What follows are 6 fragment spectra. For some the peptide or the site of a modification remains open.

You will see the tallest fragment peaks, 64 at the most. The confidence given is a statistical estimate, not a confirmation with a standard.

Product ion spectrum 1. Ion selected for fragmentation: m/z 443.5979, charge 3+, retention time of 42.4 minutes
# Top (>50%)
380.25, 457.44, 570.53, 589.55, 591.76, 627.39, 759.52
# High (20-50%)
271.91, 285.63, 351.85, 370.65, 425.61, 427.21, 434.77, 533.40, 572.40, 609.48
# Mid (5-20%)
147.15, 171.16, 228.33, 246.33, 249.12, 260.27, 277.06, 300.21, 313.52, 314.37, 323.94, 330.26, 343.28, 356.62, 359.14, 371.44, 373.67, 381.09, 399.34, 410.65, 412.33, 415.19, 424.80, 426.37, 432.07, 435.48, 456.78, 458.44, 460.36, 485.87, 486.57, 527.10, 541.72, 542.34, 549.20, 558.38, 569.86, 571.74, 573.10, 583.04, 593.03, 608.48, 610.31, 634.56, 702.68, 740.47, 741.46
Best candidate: KGGN[Deamidated]VLGLETIVK
ID confidence: 0.95
Fragment matches: y1 +K at 147.15, y2 +V at 246.33, y4 +TI at 460.36, y5 +E at 589.55, y6 +L at 702.68, y6 2+ at 351.85, y7 +G at 759.52, y7 2+ at 380.25, y9 2+ +VL at 486.57, b5 at 457.44, b6 +L at 570.53, b6 2+ at 285.63, b7 +G at 627.39, b7 2+ at 314.37, b8 +L at 740.47, b9 2+ +E at 435.48, b10 2+ +T at 485.87, b12 2+ +IV at 591.76, y2-H2O at 228.33, a4 at 330.26, y11 2+ or y5-NH3 at 572.40, b5 iso1 at 458.44

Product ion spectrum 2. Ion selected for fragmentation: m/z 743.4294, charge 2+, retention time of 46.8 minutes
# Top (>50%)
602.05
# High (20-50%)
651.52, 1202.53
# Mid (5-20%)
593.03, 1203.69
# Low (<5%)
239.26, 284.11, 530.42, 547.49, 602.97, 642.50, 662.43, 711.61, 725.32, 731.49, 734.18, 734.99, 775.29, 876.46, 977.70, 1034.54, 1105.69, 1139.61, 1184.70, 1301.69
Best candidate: IAVPAGTTLDLSSLK
ID confidence: 0.99
Fragment matches: y6 at 662.43, y12 at 1202.53, y12 2+ at 602.05, y13 2+ +V at 651.52, b8 at 711.61, b12 at 1139.61, y12-H2O at 1184.70, y12-H2O 2+ at 593.03, prec-H2O 2+ at 734.18, y12 iso1 at 1203.69

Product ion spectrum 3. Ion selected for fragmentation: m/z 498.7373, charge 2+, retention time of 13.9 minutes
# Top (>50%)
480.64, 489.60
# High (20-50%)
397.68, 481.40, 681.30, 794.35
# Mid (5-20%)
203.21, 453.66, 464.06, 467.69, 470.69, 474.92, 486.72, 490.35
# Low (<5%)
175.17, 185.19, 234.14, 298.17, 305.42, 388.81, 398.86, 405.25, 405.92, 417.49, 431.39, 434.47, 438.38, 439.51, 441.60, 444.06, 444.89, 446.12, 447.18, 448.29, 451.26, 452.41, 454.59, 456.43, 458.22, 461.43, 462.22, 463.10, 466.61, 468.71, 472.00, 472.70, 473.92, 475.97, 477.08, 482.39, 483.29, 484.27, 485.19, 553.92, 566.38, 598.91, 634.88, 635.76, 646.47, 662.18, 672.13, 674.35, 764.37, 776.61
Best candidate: TTLN[Deamidated]NM[Oxidation]ASK
ID confidence: 0.98
Fragment matches: y3 +ASK at 305.42, y5 +NM[Oxidation] at 566.38, y6 +N[Deamidated] at 681.30, y7 +L at 794.35, y7 2+ at 397.68, b2 +TT at 203.21, b3-H2O at 298.17, a2 at 175.17, prec-H2O 2+ at 489.60

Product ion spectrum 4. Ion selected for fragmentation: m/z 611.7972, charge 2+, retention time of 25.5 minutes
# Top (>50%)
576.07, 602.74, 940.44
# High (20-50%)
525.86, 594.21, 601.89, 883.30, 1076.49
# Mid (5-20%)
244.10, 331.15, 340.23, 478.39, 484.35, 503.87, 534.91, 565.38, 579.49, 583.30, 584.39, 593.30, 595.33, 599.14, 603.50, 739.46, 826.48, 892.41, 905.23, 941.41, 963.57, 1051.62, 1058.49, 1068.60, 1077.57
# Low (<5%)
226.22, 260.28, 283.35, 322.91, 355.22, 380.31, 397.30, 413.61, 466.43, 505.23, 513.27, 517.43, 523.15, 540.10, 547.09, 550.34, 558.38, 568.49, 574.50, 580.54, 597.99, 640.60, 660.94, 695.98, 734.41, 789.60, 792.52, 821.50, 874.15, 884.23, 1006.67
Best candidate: GPQGGSC[Propionamide]SFALK
ID confidence: 0.90
Fragment matches: y2 +LK at 260.28, y3 +A at 331.15, y4 +F at 478.39, y5 +S at 565.38, y6 +C[Propionamide] at 739.46, y7 +S at 826.48, y8 +G at 883.30, y9 +G at 940.44, y10 +Q at 1068.60, y10 2+ at 534.91, y11 2+ +P at 583.30, b4 at 340.23, b5 +G at 397.30, b6 +S at 484.35, b9 +C[Propionamide]SF at 892.41, b10 +A at 963.57, b11 +L at 1076.49, y10-NH3 at 1051.62, y10-H2O 2+ at 525.86, b5-NH3 at 380.31, b11-H2O at 1058.49, prec-H2O 2+ at 602.74, y8 iso1 at 884.23, y9 iso1 at 941.41, b11 iso1 at 1077.57

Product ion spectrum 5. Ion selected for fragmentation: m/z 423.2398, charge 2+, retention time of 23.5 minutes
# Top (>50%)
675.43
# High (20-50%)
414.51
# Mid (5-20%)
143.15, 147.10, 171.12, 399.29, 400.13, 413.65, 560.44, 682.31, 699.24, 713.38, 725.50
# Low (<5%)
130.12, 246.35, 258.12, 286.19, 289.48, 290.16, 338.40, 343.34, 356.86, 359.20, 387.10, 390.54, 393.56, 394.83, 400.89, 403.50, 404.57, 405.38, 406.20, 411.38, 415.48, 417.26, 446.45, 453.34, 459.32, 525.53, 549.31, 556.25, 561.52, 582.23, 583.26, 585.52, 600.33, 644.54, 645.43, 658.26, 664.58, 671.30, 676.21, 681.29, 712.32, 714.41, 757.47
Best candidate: GLN[Deamidated]NSIVK
ID confidence: 0.90
Also possible: GLNN[Deamidated]SIVK (confidence 0.05)
Too few site-determining ions to place the modification firmly.
Fragment matches (best match): y1 +K at 147.10, y2 +V at 246.35, y5 +NSI at 560.44, y6 +N[Deamidated] at 675.43, y6 2+ at 338.40, y7 2+ +L at 394.83, b2 +GL at 171.12, b3 +N[Deamidated] at 286.19, b6 +NSI at 600.33, b7 +V at 699.24, b6-NH3 at 583.26, b7-H2O at 681.29, b7-NH3 at 682.31, a2 at 143.15, prec-H2O 2+ at 414.51, y5 iso1 at 561.52

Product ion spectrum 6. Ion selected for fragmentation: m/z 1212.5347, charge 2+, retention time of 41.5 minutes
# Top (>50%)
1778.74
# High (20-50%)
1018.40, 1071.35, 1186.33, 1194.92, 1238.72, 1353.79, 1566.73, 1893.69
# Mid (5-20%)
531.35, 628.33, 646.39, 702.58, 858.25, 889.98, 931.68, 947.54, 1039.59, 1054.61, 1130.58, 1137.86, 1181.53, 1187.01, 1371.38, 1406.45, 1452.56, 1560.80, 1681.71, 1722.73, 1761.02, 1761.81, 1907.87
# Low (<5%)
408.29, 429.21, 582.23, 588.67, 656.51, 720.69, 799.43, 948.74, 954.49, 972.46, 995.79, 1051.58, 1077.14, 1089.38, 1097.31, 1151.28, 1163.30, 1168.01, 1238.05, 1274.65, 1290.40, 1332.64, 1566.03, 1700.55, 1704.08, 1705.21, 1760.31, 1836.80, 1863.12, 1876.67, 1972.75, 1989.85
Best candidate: unassigned

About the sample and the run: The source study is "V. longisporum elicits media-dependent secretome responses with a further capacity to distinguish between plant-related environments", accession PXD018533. Taxonomy: Verticillium longisporum. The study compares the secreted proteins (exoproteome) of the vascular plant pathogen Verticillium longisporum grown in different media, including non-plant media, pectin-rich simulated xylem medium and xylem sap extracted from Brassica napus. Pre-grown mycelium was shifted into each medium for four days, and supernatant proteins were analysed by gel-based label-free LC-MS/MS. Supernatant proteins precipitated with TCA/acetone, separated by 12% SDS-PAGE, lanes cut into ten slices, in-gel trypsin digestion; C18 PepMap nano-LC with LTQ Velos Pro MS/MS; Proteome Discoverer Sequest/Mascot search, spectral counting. Sample details: strain: Vl43; material: culture supernatant (exoproteome); medium: simulated xylem medium; time: 4 days in test medium after 4 days pre-culture. The peptides result from digestion with trypsin. The fragmentation method was CID, and the measurements were made on LTQ Orbitrap Velos. Expect fragment mass errors of up to 0.5 m/z.